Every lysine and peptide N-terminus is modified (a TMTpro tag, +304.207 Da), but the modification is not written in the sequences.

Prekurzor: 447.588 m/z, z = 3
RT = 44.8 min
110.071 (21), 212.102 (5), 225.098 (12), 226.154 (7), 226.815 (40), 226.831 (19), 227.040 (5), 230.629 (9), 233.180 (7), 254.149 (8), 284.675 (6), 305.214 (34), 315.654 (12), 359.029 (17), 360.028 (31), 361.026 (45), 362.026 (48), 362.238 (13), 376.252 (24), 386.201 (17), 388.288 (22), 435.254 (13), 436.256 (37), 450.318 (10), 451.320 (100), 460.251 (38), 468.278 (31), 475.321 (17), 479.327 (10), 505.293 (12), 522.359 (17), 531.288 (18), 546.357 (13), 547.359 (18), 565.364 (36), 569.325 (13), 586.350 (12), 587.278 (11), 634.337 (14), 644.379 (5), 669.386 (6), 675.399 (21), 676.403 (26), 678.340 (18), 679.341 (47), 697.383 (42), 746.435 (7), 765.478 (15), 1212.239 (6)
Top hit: YTQIAPTSR
Reliability: very strong
Mods: only the fixed ones | Chemical formula: C53[13C]7H98N14[15N]2O18 | Matched intensity: 19% | Bonds covered: 5 of 8 | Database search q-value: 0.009 | Measured neutral mass: 1339.742 Da | Order not shown by the fragments: P6-R9
Annotation: y4²⁺ = 230.629, intact tag = 305.214, y4 = 460.251, b1 = 468.278, y5 = 531.288, b2 = 569.325, y6 = 644.379, a3 = 669.386, b3 = 697.383

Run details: Protease for the digest: trypsin. For these measurements the instrument was Orbitrap Fusion Lumos.